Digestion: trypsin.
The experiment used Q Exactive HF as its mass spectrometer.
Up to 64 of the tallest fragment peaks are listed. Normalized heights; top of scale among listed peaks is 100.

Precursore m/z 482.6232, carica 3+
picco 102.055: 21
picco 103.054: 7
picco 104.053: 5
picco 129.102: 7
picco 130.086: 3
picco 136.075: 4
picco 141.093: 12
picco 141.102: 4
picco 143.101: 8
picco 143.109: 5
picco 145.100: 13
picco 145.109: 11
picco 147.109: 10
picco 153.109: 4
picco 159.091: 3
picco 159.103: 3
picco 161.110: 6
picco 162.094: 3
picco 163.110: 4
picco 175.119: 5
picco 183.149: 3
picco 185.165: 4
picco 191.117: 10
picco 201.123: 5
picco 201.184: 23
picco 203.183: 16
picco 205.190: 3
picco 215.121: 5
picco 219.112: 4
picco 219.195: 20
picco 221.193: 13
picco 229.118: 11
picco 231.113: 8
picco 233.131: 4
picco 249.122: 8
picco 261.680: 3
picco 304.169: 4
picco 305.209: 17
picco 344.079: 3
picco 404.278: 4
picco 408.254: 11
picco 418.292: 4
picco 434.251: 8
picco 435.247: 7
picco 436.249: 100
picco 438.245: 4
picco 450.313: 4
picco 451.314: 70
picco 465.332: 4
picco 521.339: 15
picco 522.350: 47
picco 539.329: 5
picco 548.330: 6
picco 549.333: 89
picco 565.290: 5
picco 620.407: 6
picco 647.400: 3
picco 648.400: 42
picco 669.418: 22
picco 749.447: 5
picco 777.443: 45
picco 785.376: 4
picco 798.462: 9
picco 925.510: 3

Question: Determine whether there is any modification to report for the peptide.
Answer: Reportable modification: yes; an iTRAQ 8-plex tag on the N-terminus and an iTRAQ 8-plex tag on K7.

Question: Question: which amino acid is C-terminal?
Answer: K, lysine.

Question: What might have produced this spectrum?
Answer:
#1 (itraq8)-MIVEFAK(itraq8), probability 99%

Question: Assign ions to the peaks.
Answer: {"102.06": "E immonium", "104.05": "M immonium", "191.12": "int FA-CO", "201.12": "int VE-CO", "219.11": "int FA", "229.12": "int VE", "261.68": "y2++", "305.21": "tag ion", "408.25": "a1", "436.25": "b1", "451.31": "y1", "521.34": "a2", "522.35": "y2", "549.33": "b2", "620.41": "a3", "648.40": "b3", "669.42": "y3", "749.45": "a4", "777.44": "b4", "798.46": "y4"}

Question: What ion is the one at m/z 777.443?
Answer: It is b4 at m/z 777.443: the first 4 residues (MIVE), charge 1+.

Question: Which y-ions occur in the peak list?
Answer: y1, y2, y3 and y4.

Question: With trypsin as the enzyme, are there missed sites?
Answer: Missed cleavages: none.

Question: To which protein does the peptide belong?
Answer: Arginine/serine-rich splicing factor (CFC21_036364, A0A9R1F8Y0), residues 77 to 83 (shared; other genes: 2).